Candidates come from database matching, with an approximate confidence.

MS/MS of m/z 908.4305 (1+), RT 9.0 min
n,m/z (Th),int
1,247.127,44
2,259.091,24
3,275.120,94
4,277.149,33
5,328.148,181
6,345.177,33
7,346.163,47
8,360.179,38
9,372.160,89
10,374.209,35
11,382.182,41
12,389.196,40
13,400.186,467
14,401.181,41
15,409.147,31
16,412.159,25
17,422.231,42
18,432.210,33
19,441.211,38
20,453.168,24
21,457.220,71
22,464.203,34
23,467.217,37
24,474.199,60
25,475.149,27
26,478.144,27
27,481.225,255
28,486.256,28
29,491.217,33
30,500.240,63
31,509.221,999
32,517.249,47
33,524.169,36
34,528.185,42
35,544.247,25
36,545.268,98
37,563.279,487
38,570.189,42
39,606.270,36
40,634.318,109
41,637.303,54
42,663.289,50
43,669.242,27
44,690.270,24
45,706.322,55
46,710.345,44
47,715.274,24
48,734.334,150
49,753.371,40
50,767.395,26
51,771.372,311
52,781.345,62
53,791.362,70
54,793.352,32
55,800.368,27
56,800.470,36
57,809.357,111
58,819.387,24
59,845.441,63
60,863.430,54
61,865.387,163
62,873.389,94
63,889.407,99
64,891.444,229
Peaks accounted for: {"a2+": 247.13, "b2+": 275.12, "b3+": 346.16, "internal HAY": 372.16, "a4+": 481.23, "b4-H2O+": 491.22, "b4+": 509.22, "y6+": 563.28, "b5+": 606.27, "y7+": 634.32, "b6+": 663.29, "b7+": 734.33, "y8+": 771.37, "b8+": 791.36}
Interpretation: HHAYPGAGV
Confidence: near certain
Mods: none
Elemental formula: C41H57N13O11
Calculated monoisotopic mass: 907.4300 Da
Precursor mass error: -7.5 ppm
Matched intensity: 48%
Cleavages seen: 8 of 8
Protein: Transcription factor MafB (MAFB, Q9Y5Q3)
Location: 142-150
Stretches of unproven order: none

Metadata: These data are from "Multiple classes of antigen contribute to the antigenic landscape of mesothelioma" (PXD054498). organism=Homo sapiens. Pleural effusion cells lysed; HLA class I complexes immunoprecipitated with W6/32 on Protein A resin, eluted with 10% acetic acid, filtered through a 5 kDa cutoff; Evosep One Whisper 20 SPD, timsTOF Pro 2 DDA with iRT peptides. No protease was added before measurement. The peptides were measured on Bruker Daltonics timsTOF series.